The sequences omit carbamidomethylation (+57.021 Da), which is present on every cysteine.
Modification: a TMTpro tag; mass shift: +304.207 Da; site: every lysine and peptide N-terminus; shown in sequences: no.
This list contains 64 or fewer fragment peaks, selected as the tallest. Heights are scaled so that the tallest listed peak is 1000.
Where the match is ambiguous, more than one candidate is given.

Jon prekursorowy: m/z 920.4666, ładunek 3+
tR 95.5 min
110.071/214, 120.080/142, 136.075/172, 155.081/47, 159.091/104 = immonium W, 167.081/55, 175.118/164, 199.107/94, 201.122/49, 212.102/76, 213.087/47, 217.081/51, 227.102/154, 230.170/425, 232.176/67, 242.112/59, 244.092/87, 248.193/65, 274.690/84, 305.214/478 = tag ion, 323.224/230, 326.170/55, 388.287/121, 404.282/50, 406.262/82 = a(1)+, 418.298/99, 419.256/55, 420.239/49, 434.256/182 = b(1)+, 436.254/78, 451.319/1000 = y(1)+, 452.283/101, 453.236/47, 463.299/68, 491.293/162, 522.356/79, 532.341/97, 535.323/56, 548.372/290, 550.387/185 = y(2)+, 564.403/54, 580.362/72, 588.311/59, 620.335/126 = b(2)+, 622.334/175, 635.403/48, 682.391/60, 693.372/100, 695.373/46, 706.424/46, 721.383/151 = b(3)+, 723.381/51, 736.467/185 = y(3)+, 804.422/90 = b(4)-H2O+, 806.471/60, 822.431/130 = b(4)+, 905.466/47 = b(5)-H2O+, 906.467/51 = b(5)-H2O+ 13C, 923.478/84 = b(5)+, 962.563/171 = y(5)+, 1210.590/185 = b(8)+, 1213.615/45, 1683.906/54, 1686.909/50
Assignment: EWTTTTGEVMNENPEWVK (almost certain)
Modifications: only the fixed ones
Chemical formula: C110[13C]14H189N25[15N]4O39S
Calculated monoisotopic mass: 2758.3769 Da
Explained intensity: 41%
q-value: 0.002
Protein's organism: Mus musculus
Neutral mass: 2758.378 Da
Residues whose order the peaks leave open: T6-E8, V9-N13, P14-E15

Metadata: Source organism: Mus musculus. The sample: material: chondrocytes; extract: total protein (unenriched); fraction: 09. enzyme=trypsin. For these measurements the instrument was Orbitrap Fusion Lumos.